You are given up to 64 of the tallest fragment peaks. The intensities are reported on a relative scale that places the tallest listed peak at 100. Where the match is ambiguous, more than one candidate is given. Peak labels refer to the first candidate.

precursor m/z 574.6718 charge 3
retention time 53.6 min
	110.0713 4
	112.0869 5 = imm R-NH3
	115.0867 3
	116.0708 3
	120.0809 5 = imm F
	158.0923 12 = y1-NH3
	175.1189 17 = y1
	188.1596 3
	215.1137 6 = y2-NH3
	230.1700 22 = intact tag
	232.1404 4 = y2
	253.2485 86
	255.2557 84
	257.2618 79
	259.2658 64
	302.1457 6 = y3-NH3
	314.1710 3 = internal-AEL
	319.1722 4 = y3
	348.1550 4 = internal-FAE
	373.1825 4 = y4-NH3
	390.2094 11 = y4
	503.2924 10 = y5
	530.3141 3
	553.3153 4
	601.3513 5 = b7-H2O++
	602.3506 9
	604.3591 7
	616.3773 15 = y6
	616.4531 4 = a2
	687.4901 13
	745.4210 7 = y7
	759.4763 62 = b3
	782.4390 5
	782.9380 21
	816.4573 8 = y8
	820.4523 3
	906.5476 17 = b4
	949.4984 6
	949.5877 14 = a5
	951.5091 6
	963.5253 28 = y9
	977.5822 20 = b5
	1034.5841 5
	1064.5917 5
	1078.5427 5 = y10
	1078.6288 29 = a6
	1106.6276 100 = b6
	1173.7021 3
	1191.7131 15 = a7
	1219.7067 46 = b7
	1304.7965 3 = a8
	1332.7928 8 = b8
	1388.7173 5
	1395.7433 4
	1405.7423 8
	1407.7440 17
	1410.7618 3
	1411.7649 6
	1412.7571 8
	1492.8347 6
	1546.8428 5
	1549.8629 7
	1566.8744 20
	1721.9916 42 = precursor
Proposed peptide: [TMT6plex]-GK[TMT6plex]DFAELIASGR
Assignment confidence: almost certain
Mods: a TMT 6/10/11-plex tag on the N-terminus and a TMT 6/10/11-plex tag on K2
Molecular formula: C71[13C]8H130N18[15N]2O22
Precursor error: +3.4 ppm
Cleavages seen: 10 of 11
Precursor neutral mass: 1720.994 Da

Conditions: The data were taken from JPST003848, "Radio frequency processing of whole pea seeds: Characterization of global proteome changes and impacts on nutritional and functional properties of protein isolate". The sample was obtained from Lathyrus oleraceus subsp. oleraceus. Experimental condition: material: seed protein isolate. The proteins were cleaved with trypsin. Spectra were acquired on Q Exactive.